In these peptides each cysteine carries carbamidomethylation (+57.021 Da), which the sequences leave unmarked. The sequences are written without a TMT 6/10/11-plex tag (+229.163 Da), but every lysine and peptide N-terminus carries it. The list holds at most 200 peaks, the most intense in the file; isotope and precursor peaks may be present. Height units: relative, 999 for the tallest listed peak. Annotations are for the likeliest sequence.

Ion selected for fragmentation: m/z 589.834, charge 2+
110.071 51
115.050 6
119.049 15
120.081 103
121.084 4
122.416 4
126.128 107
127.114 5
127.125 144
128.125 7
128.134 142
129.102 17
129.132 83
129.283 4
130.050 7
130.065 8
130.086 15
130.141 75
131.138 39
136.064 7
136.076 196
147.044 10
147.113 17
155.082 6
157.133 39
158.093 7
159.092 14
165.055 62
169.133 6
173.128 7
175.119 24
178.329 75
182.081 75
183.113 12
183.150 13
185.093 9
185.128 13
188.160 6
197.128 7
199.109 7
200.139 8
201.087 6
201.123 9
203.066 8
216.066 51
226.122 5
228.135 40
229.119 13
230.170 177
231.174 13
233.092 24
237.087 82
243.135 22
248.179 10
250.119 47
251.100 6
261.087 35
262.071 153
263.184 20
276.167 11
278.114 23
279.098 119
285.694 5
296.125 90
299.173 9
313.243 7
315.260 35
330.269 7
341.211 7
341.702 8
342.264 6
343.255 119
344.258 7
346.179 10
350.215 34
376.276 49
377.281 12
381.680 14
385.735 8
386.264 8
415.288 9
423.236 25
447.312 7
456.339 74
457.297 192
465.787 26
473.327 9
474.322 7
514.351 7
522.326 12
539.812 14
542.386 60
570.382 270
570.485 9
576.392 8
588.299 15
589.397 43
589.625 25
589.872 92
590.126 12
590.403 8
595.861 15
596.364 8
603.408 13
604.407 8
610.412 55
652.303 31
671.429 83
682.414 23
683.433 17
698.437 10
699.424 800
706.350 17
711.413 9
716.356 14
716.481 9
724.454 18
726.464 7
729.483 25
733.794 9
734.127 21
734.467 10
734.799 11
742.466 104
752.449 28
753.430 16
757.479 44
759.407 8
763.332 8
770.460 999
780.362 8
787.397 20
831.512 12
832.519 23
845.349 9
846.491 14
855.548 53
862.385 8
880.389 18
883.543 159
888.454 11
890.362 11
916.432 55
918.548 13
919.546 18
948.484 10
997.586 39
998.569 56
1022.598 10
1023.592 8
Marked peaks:
- b5, 770.46
- b4, 699.42
- b3, 570.38
- immonium Y, 136.08
- b2, 457.30
- tag ion, 230.17
- b6, 883.54
- tag reporter, 127.13
- tag reporter, 128.13
- b1, 343.26
- y2-NH3, 279.10
- tag reporter, 126.13
- a5, 742.47
- y2, 296.13
- tag reporter, 129.13
- a4, 671.43
- tag reporter, 130.14
- y1, 182.08
- a3, 542.39
- a6, 855.55
- int. NL, 228.14
- int. AI-CO, 157.13
- tag reporter, 131.14
- b7, 997.59
- a1, 315.26
- b5-H2O, 752.45
- y2-H2O, 278.11
- int. LE, 243.14
- b5-NH3, 753.43
- int. AI, 185.13
- tag ion isotope, 231.17
- int. AIN, 299.17
- int. NL-CO, 200.14
- tag reporter, 128.13
- b1 isotope, 344.26
- int. EA, 201.09
Leading candidate: LNLEAINY (99%)
Modified residues: only the fixed ones
Calculated monoisotopic mass: 1177.6546 Da
Matched intensity: 66%
Bonds covered: 7 of 7
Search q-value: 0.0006
Source protein: Galectin-1 (LGALS1, P09382)
Neutral mass: 1177.653 Da
Peptide ends: one end was not made by the enzyme

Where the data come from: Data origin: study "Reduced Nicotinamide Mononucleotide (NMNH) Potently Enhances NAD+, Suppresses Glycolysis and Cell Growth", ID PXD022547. The sample derives from Homo sapiens. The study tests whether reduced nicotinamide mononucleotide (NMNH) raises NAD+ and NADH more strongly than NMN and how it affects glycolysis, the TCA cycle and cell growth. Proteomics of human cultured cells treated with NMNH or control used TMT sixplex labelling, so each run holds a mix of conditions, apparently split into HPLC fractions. Sample conditions: material: cultured cells. The digest was prepared with trypsin. Fragmentation was carried out by HCD, with Orbitrap Fusion Lumos as the instrument.